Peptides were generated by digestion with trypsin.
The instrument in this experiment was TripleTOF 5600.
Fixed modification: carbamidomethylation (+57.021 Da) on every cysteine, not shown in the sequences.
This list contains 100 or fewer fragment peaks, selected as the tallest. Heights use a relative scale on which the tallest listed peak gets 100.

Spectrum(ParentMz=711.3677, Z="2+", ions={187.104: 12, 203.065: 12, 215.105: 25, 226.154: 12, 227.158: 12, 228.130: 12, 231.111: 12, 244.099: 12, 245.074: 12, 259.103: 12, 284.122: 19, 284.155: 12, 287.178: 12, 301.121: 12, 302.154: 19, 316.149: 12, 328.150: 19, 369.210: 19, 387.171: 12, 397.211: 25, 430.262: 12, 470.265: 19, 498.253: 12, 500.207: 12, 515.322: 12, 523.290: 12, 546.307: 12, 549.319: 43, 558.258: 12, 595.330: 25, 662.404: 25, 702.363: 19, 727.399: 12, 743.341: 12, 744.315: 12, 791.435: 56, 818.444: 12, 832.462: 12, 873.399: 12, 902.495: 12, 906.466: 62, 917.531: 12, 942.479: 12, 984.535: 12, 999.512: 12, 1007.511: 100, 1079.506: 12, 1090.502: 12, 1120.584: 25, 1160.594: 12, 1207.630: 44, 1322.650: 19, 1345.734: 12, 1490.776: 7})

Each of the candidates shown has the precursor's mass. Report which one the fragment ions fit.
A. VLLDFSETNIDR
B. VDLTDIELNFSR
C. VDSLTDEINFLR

VDSLTDEINFLR, choice C. b and y ions matched to peaks: 1 for A, 4 for B and 9 for C.

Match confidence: 0.99
Fragment ions: 549.319 is y4, 662.404 is y5 +I, 791.435 is y6 +E, 906.466 is y7 +D, 1007.511 is y8 +T, 1120.584 is y9 +L, 1207.630 is y10 +S, 1322.650 is y11 +D, 215.105 is b2 +VD, 284.122 is b3-H2O, 397.211 is b4-H2O, 498.253 is b5-H2O, 187.104 is a2, 702.363 is prec-H2O^2+, 203.065 is int DS, 316.149 is int DSL